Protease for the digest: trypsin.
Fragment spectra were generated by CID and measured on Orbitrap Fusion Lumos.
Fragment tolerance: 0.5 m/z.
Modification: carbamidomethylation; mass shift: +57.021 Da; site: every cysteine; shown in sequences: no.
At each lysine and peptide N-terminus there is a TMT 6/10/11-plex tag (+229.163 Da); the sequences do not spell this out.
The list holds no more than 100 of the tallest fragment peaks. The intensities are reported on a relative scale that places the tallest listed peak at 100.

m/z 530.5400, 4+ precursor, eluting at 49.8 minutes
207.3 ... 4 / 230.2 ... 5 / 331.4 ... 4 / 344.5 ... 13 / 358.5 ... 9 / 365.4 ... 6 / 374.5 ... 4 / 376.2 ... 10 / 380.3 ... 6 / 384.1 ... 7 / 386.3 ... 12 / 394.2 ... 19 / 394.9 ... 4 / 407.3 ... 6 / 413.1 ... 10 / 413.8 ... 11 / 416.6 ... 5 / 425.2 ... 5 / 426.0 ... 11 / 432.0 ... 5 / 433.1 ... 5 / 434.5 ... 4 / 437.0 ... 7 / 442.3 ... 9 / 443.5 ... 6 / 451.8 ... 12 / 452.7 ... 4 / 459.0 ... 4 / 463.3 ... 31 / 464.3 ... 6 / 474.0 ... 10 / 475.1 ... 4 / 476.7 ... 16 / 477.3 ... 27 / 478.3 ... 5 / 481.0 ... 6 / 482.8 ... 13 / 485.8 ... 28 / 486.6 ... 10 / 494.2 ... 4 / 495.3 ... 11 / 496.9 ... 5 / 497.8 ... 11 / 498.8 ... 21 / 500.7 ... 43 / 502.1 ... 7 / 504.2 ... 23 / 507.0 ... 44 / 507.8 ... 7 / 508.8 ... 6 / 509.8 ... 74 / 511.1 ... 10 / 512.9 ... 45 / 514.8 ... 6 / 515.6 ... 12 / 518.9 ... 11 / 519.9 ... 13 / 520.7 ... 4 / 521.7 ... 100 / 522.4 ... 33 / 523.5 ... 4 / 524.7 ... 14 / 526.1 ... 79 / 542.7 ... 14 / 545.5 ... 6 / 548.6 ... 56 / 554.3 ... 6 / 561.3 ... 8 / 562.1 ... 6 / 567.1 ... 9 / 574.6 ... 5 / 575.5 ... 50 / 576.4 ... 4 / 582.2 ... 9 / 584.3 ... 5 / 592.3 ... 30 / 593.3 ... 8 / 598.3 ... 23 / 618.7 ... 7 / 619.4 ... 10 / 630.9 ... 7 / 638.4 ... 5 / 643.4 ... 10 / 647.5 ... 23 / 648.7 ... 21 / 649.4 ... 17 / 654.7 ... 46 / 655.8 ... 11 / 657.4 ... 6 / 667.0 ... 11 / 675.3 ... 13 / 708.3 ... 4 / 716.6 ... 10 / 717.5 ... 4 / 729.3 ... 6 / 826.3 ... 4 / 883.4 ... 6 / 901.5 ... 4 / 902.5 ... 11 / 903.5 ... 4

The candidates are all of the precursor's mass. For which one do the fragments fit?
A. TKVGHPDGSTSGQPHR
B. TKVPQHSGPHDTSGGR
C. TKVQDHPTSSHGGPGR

Candidate B, TKVPQHSGPHDTSGGR.

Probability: 0.99
Labelled peaks: 526.1 is precursor-H2O^4+; 548.6 is b11^3+; 575.5 is b6^2+; 507.0 is b5^2+; 592.3 is y6; 485.8 is y10^2+; 477.3 is y5; 647.5 is b8^2+; 413.8 is y8^2+; 667.0 is y13^2+; 716.6 is y14^2+; 376.2 is y4; 442.3 is y9^2+; 593.3 is y6 isotope; 554.3 is y11^2+; 883.4 is y9; 729.3 is y7; 478.3 is y5 isotope; 331.4 is b1; 826.3 is y8